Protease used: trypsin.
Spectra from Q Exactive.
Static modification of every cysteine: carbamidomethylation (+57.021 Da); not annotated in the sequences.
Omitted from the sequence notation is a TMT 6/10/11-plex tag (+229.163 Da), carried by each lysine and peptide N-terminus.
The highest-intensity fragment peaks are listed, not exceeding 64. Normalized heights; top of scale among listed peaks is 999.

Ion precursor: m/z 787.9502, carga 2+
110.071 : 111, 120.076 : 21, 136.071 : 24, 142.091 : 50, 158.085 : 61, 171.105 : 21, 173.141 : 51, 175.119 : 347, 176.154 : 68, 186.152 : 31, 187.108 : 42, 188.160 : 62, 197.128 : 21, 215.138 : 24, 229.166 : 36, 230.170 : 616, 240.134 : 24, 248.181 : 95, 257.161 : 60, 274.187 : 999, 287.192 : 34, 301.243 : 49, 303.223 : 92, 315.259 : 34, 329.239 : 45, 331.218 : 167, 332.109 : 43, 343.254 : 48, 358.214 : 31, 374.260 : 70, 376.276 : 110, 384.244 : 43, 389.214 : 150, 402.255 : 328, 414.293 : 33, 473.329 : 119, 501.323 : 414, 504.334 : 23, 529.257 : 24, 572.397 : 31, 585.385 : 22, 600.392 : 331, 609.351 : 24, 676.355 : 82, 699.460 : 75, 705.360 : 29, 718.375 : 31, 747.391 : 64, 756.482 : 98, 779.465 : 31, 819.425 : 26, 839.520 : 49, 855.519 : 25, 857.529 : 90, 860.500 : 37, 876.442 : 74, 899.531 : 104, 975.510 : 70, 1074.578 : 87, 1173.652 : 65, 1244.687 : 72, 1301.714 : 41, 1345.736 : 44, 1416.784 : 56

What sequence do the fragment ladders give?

The precursor ion at m/z 787.9502 carries charge 2+, so its neutral mass is 1573.886 Da.

The y series is read from the C-terminus and starts from water plus a proton (19.018):
y1 175.119: +156.101 = R
y2 274.187: +99.068 = V
y3 389.214: +115.027 = D
y? 718.375: +329.161 = an unread stretch
y? 819.425: +101.050 = T
y? 876.442: +57.017 = G
y? 975.510: +99.068 = V
y? 1074.578: +99.068 = V
y? 1173.652: +99.074 = V
y? 1244.687: +71.035 = A
Delta (MH+ - last y): 330.21 = T with the terminal +229.16

Starting from a proton (1.007), the b series reads from the N-terminus:
b1 331.218: +330.211 = T with the terminal +229.16
b2 402.255: +71.037 = A
b3 501.323: +99.068 = V
b4 600.392: +99.069 = V
b5 699.460: +99.068 = V
b6 756.482: +57.022 = G
b7 857.529: +101.047 = T
b? 1301.714: +444.185 = an unread stretch
Final b -> MH+ less water: 255.17 = perhaps R + V (order unknown)

So far the sequence reads TAVVVGT[329.161 Da]DVR, with masses in place of the unread parts.

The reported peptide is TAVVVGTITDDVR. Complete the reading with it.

ITD weighs 329.159, for the gap of 329.161.
The peptide's calculated mass is 1573.888 Da.

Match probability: 99%
Peak identities: y1 (175.119), y2 (274.187), y3 (389.214), y6 (718.375), y7 (819.425), y8 (876.442), y9 (975.510), y10 (1074.578), y11 (1173.652), y12 (1244.687), b1 (331.218), b2 (402.255), b3 (501.323), b4 (600.392), b5 (699.460), b6 (756.482), b7 (857.529), b11 (1301.714), y2-17 (257.161), b2-18 (384.244), b7-18 (839.520), a1 (303.223), a2 (374.260), a3 (473.329), a4 (572.397), int(TI-18) (197.128), int(TI) (215.138), int(TDD) (332.109), tag ion (230.170)